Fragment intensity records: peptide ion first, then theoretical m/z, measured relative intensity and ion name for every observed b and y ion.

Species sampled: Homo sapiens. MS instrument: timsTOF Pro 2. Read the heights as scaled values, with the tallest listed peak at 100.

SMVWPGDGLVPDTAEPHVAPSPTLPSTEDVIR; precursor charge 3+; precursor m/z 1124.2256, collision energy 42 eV
> 318.148/43% b3
> 504.228/100% b4
> 601.280/47% b5
> 614.333/49% y11^2
> 773.329/15% b7
> 830.350/51% b8
> 916.473/39% y8
> 944.949/68% b18^2
> 980.467/60% b19^2
> 1042.503/42% b10
> 1165.087/34% y22^2
> 1214.621/64% y23^2
> 1434.225/68% y28^2
> 1435.189/73% b28^2

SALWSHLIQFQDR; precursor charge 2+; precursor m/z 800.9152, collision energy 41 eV
> 458.240/18% b4
> 545.272/80% b5
> 565.273/79% y4
> 682.331/39% b6
> 693.331/57% y5
> 795.415/100% b7
> 806.416/31% y6
> 908.499/34% b8
> 919.500/84% y7
> 1036.557/48% b9
> 1056.558/38% y8
> 1143.591/47% y9
> 1329.670/37% y10

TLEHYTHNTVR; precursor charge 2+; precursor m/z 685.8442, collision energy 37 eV
> 375.235/19% y3
> 481.241/31% b4
> 626.337/77% y5
> 644.304/70% b5
> 727.385/100% y6
> 745.352/37% b6
> 882.410/37% b7
> 890.448/67% y7
> 1027.507/31% y8
> 1156.549/22% y9
> 1196.569/12% b10

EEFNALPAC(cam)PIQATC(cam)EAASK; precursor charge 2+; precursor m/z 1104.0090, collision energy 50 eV
> 591.241/60% b5
> 704.325/49% b6
> 766.340/100% y7
> 965.436/61% y9
> 1078.520/22% y10
> 1175.573/46% y11
> 1503.693/35% y14

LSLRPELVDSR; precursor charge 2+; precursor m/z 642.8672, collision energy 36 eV
> 262.151/100% y2
> 470.309/9% b4
> 696.404/28% b6
> 718.373/26% y6
> 809.488/29% b7
> 815.426/31% y7
> 908.556/42% b8
> 1023.583/40% b9

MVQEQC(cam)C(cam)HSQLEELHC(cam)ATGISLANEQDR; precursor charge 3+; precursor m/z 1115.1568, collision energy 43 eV
> 359.175/79% b3
> 547.247/100% y4
> 661.290/75% y5
> 701.289/64% b11^2
> 786.365/86% y14^2
> 830.332/95% b13^2
> 845.411/33% y7
> 932.443/51% y8
> 1102.549/23% y10
> 1274.634/74% y12
> 1401.571/31% b11
> 1606.711/33% y27^2

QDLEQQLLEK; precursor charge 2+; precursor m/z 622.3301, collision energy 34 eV
> 276.155/44% y2
> 357.177/52% b3
> 389.239/43% y3
> 486.219/82% b4
> 630.382/41% y5
> 758.441/35% y6
> 887.483/100% y7
> 1000.567/27% y8

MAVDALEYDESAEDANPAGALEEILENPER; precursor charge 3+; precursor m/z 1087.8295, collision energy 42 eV
> 203.085/79% b2
> 401.214/97% y3
> 488.217/71% b5
> 515.257/65% y4
> 601.301/48% b6
> 644.300/15% y5
> 730.344/57% b7
> 757.384/26% y6
> 769.396/75% y14^2
> 826.418/100% y15^2
> 870.468/49% y7
> 893.407/31% b8
> 999.511/57% y8
> 1127.527/14% y21^2
> 1128.553/18% y9
> 1241.637/28% y10
> 1295.546/36% b12

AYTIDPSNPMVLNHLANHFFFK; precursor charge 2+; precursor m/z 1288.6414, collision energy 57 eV
> 336.155/100% b3
> 564.266/49% b5
> 725.377/48% y5
> 748.351/55% b7
> 1023.541/21% y8
> 1274.643/49% y10

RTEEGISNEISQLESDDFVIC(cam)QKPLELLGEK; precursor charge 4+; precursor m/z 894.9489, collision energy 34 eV
> 508.736/71% b9^2
> 565.278/68% b10^2
> 608.794/82% b11^2
> 672.823/100% b12^2
> 686.347/69% b6
> 763.934/79% y13^2
> 773.379/99% b7
> 996.011/71% y17^2
> 1016.464/61% b9
> 1060.533/62% y18^2
> 1117.075/40% y19^2
> 1129.548/41% b10
> 1181.104/34% y20^2
> 1224.620/71% y21^2
> 1314.709/18% y11
> 1344.639/29% b12

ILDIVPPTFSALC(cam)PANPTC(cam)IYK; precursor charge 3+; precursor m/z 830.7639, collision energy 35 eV
> 342.202/30% b3
> 455.286/77% b4
> 532.266/55% y9^2
> 554.355/44% b5
> 583.291/18% y4
> 612.281/69% y10^2
> 651.408/28% b6
> 668.823/36% y11^2
> 747.858/62% y13^2
> 781.391/100% y6
> 821.392/44% y14^2
> 849.508/22% b8
> 895.434/29% y7
> 966.471/4% y8
> 968.968/39% y17^2
> 996.576/23% b9
> 1018.503/41% y18^2
> 1063.524/79% y9
> 1083.609/38% b10
> 1223.555/17% y10
> 1336.639/7% y11

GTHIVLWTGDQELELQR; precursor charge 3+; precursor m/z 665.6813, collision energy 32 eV
> 296.135/44% b3
> 303.178/50% y2
> 416.262/36% y3
> 508.288/100% b5
> 545.304/32% y4
> 621.372/36% b6
> 658.388/49% y5
> 787.431/30% y6
> 807.451/44% b7
> 908.499/24% b8
> 915.489/83% y7
> 1080.547/72% b10
> 1087.538/28% y9

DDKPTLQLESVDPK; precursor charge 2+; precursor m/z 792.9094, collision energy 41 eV
> 244.166/92% y2
> 359.156/52% b3
> 456.209/75% b4
> 545.293/40% y5
> 557.257/54% b5
> 670.341/83% b6
> 674.336/81% y6
> 787.420/30% y7
> 798.399/50% b7
> 911.483/57% b8
> 915.478/100% y8
> 1127.558/48% b10
> 1129.610/67% y10
> 1226.626/86% b11
> 1226.663/38% y11
> 1341.653/55% b12

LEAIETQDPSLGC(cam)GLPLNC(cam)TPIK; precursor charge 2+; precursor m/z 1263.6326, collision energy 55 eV
> 314.171/48% b3
> 427.255/26% b4
> 458.297/58% y4
> 556.298/30% b5
> 618.328/39% y5
> 657.345/95% b6
> 732.371/84% y6
> 785.404/100% b7
> 900.431/32% b8
> 942.508/70% y8
> 1055.592/5% y9
> 1084.516/14% b10
> 1112.613/45% y10
> 1254.621/46% b12
> 1329.665/24% y12
> 1626.834/32% y15